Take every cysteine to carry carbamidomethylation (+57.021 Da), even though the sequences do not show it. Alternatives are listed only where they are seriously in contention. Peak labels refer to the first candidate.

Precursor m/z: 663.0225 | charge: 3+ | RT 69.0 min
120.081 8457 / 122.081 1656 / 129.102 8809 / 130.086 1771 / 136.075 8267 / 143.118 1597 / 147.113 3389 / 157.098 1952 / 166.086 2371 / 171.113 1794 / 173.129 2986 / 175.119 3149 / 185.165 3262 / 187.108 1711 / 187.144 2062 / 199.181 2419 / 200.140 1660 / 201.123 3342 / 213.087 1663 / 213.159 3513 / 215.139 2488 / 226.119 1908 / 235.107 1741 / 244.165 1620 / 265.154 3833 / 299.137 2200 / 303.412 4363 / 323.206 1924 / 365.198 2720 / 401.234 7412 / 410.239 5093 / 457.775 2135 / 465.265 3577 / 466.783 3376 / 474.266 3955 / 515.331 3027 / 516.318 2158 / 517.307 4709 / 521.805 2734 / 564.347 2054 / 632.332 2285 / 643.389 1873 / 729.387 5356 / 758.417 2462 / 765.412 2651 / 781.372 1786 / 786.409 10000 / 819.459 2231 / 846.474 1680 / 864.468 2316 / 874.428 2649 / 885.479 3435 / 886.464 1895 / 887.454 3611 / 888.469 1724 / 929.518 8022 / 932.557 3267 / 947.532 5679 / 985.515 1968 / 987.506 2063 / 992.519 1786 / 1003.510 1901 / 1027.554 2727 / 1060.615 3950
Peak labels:
y1	175.119
a2	201.123
y7++	365.198
y5	517.307
y6	632.332
y7	729.387
y8	786.409
y9	885.479
b9	1003.510
Candidate: IDMTDKLVSVVGPDSVVGR
Match confidence: high, 90%
Mods: none
Molecular formula: C85H147N23O29S
Theoretical neutral mass: 1986.0456 Da
Cleavages seen: 7 of 18
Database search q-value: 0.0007

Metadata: Proteolysis was carried out with trypsin. Note that fragmentation was by HCD.